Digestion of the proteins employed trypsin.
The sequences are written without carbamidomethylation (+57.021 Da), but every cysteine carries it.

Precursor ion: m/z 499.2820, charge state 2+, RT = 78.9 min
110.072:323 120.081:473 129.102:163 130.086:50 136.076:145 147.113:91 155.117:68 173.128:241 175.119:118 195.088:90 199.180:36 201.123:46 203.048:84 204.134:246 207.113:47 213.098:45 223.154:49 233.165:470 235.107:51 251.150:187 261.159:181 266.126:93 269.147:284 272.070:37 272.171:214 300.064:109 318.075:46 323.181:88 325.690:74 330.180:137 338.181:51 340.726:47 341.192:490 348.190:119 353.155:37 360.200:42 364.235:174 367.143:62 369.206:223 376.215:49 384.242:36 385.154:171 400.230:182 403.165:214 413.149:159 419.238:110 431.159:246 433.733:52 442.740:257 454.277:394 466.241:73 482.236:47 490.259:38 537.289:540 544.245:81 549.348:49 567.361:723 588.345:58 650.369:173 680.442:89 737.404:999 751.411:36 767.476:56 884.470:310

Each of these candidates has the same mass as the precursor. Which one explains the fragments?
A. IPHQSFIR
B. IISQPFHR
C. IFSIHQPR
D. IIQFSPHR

Best fit: C
Series b and y, matched ions: 5 for A, 3 for B, 13 for C and 3 for D.

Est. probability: 99%
Peak labels: 737.404 y6; 537.289 y4; 120.081 imm. F; 233.165 a2; 110.072 imm. H; 884.470 y7; 269.147 y4^2; 442.740 y7^2; 173.128 internal SI-28; 369.206 y6^2; 272.171 y2; 251.150 internal IH; 400.230 y3; 261.159 b2; 650.369 y5; 330.180 b3-18; 348.190 b3; 175.119 y1; 266.126 internal HQ; 325.690 y5^2; 466.241 internal SIHQ; 433.733 y7-18^2; 235.107 internal FS; 338.181 internal SIH; 223.154 internal IH-28; 207.113 internal FS-28; 201.123 internal SI; 360.200 y6-18^2